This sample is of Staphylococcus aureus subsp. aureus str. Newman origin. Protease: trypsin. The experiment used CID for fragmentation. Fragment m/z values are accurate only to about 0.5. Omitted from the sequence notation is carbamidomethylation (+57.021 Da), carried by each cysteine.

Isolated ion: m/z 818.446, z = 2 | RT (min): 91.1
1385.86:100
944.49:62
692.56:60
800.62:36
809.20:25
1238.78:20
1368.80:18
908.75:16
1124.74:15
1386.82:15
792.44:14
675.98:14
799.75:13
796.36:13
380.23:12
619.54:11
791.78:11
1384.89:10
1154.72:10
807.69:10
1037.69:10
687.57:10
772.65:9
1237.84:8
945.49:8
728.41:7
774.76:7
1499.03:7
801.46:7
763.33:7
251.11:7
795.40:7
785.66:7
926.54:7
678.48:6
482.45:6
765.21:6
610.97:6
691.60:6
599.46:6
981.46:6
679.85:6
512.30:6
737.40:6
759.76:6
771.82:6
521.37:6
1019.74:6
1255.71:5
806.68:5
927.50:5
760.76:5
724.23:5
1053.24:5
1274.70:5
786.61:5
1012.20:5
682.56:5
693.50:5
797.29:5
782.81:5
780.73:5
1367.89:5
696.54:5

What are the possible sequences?
HIFNSETDPITLIK[+8.0142] [near certain]

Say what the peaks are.
y4 482.45
y6 692.56
y7 807.69
y8 908.75
y9 1037.69
y10 1124.74
y11 1238.78
y12 1385.86
y13 1499.03
b2 251.11
b4 512.30
b5 599.46
b6 728.41
b8 944.49
b9^2 521.37
b10 1154.72
b11 1255.71
b12 1368.80
y9-H2O 1019.74
y11-H2O^2 610.97
y12-H2O 1367.89
b3-H2O 380.23
b8-H2O 926.54
b12-H2O^2 675.98
b8 M+1 945.49
y12 M+1 1386.82